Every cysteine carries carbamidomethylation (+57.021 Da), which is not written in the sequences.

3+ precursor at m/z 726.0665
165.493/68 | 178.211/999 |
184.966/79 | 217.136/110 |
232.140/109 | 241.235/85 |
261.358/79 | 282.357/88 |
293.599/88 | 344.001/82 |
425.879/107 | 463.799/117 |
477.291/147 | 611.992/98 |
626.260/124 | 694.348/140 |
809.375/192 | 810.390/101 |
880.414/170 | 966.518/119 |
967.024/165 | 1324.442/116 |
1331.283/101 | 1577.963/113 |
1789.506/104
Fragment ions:
232.140  y2 +GR
694.348  y6
809.375  y7 +D
880.414  y8 +A
966.518  y18^2+
217.136  a2
967.024  y18^2+ isotope
Shortlist:
- MLPPKLGLLAYVADAYLDGR 90%
Mods: none
Chemical formula: C101H162N24O27S
Calculated monoisotopic mass: 2175.1762 Da
Precursor mass error: +0.7 ppm
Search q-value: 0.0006
From protein: Acyltransferase plsB1 (MSMEI_4586, I7FQL6)
Protein's organism: Mycolicibacterium smegmatis
Order not fixed by the main ion series: M1-L2, P3-V12, A15-D18, G19-R20

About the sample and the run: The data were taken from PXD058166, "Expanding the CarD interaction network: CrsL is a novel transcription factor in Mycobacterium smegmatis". Origin (species): Mycolicibacterium smegmatis. FLAG pull-downs were used to find interaction partners of the essential transcription factor CarD and of ApeB in Mycobacterium smegmatis. Eluates from CarD-FLAG, ApeB-FLAG and untagged wild-type strains were analysed at exponential and stationary growth phase, one run each. Sample details: material: cells; genotype: ApeB-FLAG; treatment: anhydrotetracycline induction; dose: 10 ng/mL anhydrotetracycline; time: stationary phase (24 h); medium: Middlebrook 7H9 with 0.2% glycerol and 0.05% Tween 80; extract: anti-FLAG immunoprecipitation eluate. Protein cleavage by trypsin. Fragmentation: HCD; instrument: Orbitrap Fusion Lumos.